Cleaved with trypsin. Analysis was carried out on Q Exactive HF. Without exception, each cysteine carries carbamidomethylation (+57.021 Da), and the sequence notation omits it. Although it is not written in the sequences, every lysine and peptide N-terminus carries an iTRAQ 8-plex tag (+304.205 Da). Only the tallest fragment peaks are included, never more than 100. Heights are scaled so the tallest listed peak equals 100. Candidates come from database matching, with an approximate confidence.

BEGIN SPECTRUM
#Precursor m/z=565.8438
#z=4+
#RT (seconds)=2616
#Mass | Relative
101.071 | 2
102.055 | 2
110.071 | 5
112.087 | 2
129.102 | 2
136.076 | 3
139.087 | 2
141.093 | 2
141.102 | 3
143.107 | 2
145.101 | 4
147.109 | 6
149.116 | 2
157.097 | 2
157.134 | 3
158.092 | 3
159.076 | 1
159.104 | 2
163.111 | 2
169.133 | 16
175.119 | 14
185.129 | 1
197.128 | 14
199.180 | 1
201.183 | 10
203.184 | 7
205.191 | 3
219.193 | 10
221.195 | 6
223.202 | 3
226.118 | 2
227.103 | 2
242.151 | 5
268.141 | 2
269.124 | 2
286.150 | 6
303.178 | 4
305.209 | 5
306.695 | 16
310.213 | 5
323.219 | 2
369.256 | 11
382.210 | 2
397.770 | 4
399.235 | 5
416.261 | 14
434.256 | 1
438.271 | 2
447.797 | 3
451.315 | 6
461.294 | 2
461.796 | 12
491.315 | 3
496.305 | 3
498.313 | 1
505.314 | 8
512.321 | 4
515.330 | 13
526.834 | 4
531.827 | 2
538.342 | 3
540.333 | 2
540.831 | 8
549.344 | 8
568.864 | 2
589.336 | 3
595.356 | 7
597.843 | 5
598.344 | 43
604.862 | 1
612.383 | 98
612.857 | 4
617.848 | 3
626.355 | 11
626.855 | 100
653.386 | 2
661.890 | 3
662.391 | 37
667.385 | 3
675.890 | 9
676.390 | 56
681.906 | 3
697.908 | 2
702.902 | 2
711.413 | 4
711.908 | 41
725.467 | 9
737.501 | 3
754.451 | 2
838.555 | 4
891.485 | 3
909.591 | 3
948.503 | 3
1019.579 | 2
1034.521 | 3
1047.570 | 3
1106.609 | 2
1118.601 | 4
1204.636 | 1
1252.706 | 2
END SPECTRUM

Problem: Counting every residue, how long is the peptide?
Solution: Peptide length = 16 residues.

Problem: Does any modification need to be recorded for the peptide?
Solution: No, there is none to report.

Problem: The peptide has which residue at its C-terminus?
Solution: Arginine (R)

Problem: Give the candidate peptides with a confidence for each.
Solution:
1. KGQSADGVAIIPVLQR (prob. 0.99)

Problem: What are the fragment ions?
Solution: 175.119 [y1], 303.178 [y2], 416.261 [y3], 515.330 [y4], 612.383 [y5], 306.695 [y5^2+], 725.467 [y6], 838.555 [y7], 909.591 [y8], 737.501 [b1], 369.256 [b1^2+], 397.770 [b2^2+], 461.796 [b3^2+], 505.314 [b4^2+], 540.831 [b5^2+], 598.344 [b6^2+], 1252.706 [b7], 626.855 [b7^2+], 676.390 [b8^2+], 711.908 [b9^2+], 158.092 [y1-NH3], 286.150 [y2-NH3], 399.235 [y3-NH3], 595.356 [y5-NH3], 496.305 [b4-H2O^2+], 531.827 [b5-H2O^2+], 589.336 [b6-H2O^2+], 617.848 [b7-H2O^2+], 667.385 [b8-H2O^2+], 702.902 [b9-H2O^2+], 129.102 [int. GV-CO], 157.097 [int. GV], 157.134 [int. AI-CO], 159.076 [int. SA], 169.133 [int. PV-CO], 185.129 [int. AI], 197.128 [int. PV], 242.151 [int. LQ], 310.213 [int. IPV], 438.271 [int. PVLQ], 101.071 [immonium Q], 112.087 [immonium R-NH3]

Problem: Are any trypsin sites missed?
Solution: missed=1; after K1.